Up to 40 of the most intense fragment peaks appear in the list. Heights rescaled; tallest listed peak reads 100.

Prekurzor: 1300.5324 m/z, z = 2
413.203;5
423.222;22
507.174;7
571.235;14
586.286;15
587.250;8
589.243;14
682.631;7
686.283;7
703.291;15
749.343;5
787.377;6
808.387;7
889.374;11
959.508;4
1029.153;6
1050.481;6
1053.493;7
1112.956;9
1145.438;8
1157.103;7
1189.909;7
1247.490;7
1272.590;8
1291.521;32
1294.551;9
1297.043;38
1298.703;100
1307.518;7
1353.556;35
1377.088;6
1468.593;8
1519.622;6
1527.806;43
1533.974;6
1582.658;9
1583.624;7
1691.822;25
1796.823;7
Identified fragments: 423.222 -> y3; 586.286 -> y4; 749.343 -> y5; 1353.556 -> y10; 1468.593 -> y11; 1582.658 -> y12; 589.243 -> b6; 703.291 -> b7; 1247.490 -> b12; 571.235 -> b6-H2O; 1291.521 -> p-H2O++
Putative peptide: SDADSINTDVNDPNDDYYYFEK (probable, 90%)
Elemental formula: C112H154N26O46
Calculated mass: 2599.0511 Da
Intensity explained: 32%
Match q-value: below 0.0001
Observed mass: 2599.050 Da
Order not shown by the fragments: S1-I6, T8-V10, P13-Y17, F20-K22

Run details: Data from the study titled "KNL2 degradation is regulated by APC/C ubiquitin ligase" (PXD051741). Sample from Arabidopsis thaliana. Sample conditions: extract: IgG bead affinity purification, in-gel tryptic digest. Peptides were produced with trypsin as the protease. The experiment used maXis as its mass spectrometer.